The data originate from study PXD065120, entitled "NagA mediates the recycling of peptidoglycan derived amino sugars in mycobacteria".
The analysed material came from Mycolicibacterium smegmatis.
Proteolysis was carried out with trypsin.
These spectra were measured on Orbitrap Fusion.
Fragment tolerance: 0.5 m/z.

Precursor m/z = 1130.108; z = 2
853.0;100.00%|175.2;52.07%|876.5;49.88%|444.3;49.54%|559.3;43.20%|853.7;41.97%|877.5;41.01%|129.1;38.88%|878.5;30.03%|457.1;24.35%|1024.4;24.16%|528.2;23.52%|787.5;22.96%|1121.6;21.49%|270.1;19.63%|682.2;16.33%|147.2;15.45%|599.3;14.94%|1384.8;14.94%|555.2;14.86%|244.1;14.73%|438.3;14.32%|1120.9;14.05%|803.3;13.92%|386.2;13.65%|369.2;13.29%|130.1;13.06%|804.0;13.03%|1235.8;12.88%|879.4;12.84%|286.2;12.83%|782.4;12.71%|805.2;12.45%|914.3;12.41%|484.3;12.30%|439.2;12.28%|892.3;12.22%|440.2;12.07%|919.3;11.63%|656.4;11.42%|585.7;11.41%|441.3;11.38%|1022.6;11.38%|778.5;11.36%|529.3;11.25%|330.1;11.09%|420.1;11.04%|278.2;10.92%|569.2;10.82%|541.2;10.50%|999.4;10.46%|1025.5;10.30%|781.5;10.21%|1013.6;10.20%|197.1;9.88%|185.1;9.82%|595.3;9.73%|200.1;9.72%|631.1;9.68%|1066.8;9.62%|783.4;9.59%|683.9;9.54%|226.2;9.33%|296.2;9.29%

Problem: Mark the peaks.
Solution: 175.2 is y1; 444.3 is y4; 559.3 is y5; 787.5 is y7; 999.4 is y9; 803.3 is y15++; 853.0 is y16++; 270.1 is b3; 369.2 is b4; 555.2 is b6; 541.2 is y5-H2O; 656.4 is y6-H2O

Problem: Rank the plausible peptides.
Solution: AVVVADVPGAQPRPDLDDAVVR
Estimated probability: 99%